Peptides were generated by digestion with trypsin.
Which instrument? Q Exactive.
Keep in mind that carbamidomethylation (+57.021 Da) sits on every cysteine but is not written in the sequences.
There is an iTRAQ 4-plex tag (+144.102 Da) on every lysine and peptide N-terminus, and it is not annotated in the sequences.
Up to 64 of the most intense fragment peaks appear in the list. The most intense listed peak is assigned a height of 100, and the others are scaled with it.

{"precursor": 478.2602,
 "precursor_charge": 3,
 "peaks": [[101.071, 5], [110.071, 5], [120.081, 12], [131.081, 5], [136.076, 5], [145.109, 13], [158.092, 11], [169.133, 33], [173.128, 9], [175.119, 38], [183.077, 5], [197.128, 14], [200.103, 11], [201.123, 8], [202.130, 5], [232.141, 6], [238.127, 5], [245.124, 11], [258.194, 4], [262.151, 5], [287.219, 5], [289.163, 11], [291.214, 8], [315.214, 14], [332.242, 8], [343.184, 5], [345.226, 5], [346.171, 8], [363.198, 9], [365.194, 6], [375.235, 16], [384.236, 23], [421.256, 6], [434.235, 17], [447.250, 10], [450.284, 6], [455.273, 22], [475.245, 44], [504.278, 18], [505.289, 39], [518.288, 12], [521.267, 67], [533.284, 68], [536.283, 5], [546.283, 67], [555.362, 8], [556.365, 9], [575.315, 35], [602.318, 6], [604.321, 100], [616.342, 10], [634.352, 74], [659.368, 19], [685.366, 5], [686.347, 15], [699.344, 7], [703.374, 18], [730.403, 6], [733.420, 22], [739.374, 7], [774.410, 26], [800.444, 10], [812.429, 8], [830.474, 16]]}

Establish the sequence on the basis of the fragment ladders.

The precursor ion (m/z 478.2602, charge 3+) has a neutral mass of 1431.759 Da.

y series, read from the C-terminus, starting from water plus a proton (19.018):
y1 175.119: +156.101 = R
y3 375.235: +200.116 = a gap that may be L/I + S, or T + V (this step gives no order)
y4 504.278: +129.043 = E
y5 575.315: +71.037 = A
y6 703.374: +128.059 = Q
y7 774.410: +71.036 = A
Intact peptide (MH+) less the final y ion: 658.36 = a gap (residues unknown)

b-ion series, N-terminus onward, starting at 1.007 (a proton):
b1 202.130: +201.123 = G with the terminal +144.10
b2 315.214: +113.084 = L/I
b3 475.245: +160.031 = C(+57.02)
b4 546.283: +71.038 = A
b5 659.368: +113.085 = L/I
b6 730.403: +71.035 = A

Combined: GLCALAQAE{200.116}R. These steps give only the mass of each gap. Any L could be I.

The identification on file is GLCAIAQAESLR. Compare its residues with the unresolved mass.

Gap 200.116 -> SL (200.116)
The peptide's calculated mass is 1431.763 Da.

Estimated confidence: firm
Assigned peaks: 175.119 [y1], 375.235 [y3], 504.278 [y4], 575.315 [y5], 703.374 [y6], 774.410 [y7], 202.130 [b1], 315.214 [b2], 475.245 [b3], 546.283 [b4], 659.368 [b5], 730.403 [b6], 158.092 [y1-NH3], 685.366 [y6-H2O], 686.347 [y6-NH3], 343.184 [y6-H2O^2], 287.219 [a2], 447.250 [a3], 518.288 [a4], 101.071 [immonium Q], 145.109 [cleaved tag]